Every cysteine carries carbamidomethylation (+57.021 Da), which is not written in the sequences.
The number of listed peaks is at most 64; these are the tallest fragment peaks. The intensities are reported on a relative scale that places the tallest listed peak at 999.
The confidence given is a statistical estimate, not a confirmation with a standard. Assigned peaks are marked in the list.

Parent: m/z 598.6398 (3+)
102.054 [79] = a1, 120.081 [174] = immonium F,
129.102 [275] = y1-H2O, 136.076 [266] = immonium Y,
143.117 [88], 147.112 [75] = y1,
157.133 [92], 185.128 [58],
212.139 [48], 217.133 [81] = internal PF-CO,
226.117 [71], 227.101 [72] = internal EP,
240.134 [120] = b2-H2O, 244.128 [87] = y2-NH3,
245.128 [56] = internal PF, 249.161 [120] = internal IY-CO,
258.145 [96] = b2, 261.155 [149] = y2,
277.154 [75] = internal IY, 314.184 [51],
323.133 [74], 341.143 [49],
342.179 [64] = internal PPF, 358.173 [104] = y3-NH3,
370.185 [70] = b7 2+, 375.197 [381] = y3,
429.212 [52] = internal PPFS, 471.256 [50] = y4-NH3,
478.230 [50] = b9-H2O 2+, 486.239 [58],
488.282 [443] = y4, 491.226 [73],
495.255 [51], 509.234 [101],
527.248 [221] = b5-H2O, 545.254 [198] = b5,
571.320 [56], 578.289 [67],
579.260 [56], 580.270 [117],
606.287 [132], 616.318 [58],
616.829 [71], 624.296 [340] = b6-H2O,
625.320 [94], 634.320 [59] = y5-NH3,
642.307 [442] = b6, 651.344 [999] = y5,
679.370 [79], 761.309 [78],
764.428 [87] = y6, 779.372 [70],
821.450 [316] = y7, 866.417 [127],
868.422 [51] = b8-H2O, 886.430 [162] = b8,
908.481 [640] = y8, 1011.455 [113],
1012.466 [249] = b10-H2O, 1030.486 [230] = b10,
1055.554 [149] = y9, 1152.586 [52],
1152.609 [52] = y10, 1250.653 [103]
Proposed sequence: EKGTEPPFSGIYLNNK
Estimated probability: 0.99
Competing matches: none found
PTMs: none; Elemental formula: C81H124N20O26; Calculated mass: 1792.8996 Da; Mass error: -1.1 ppm; Explained intensity: 77%; Backbone bonds with an ion: 12 of 15; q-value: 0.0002; Stretches of unproven order: E1-K2, G3-E5

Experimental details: Sample conditions: material: cells. Protein digestion was performed with trypsin. Instrument = Orbitrap Fusion Lumos.